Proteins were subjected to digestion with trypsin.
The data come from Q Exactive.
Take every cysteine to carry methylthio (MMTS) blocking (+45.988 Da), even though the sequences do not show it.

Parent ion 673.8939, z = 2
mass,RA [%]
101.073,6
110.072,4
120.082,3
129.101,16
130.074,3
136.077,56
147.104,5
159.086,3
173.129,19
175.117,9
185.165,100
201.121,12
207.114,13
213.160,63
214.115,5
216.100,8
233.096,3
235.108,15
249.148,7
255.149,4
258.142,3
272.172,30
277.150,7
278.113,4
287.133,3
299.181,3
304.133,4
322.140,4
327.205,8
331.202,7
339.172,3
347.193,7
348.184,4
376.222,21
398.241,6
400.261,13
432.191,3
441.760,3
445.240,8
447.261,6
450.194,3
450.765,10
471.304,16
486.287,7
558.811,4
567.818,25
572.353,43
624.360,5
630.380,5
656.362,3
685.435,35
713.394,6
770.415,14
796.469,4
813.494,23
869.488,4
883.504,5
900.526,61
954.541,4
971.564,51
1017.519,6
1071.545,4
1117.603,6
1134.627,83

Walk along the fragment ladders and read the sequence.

The precursor m/z of 673.8939 at charge 2+ translates to a neutral mass of 1345.773 Da.

Take water plus a proton (19.018) as the start and read the y series from the C-terminus:
y1 175.117: +156.099 = R
y2 272.172: +97.055 = P
y4 471.304: +199.132 = a gap that may be A + K (this step gives no order)
y5 572.353: +101.049 = T
y6 685.435: +113.082 = L/I
y7 813.494: +128.059 = Q
y8 900.526: +87.032 = S
y9 971.564: +71.038 = A
y10 1134.627: +163.063 = Y
Gap from the last y ion to MH+: 212.15 = a gap that may be L/I + V (this step gives no order)

b ladder, starting at 1.007 for a proton, read from the N-terminus:
b2 213.160: +212.153 = a gap that may be L/I + V (this step gives no order)
b3 376.222: +163.062 = Y
b4 447.261: +71.039 = A

Sequence with mass gaps: [212.153 Da]YASQLT[199.132 Da]PR. Read L as L or I.

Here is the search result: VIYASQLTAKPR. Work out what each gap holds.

VI accounts for the 212.153 gap (calc. 212.152).
AK accounts for the 199.132 gap (calc. 199.132).
Its calculated mass is 1345.772 Da, and the precursor gives 1345.773.

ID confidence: 0.99
Fragment ions:
mz,ion
175.117,y1+
272.172,y2+
471.304,y4+
572.353,y5+
685.435,y6+
813.494,y7+
900.526,y8+
450.765,y8++
971.564,y9+
486.287,y9++
1134.627,y10+
567.818,y10++
624.360,y11++
213.160,b2+
376.222,b3+
447.261,b4+
255.149,y2-NH3+
796.469,y7-NH3+
398.241,y7-H2O++
883.504,y8-NH3+
441.760,y8-H2O++
954.541,y9-NH3+
1117.603,y10-NH3+
558.811,y10-H2O++
185.165,a2+
207.114,YA-CO internal
216.100,SQ internal
235.108,YA internal
287.133,ASQ internal
322.140,YAS internal
136.077,Imm-Y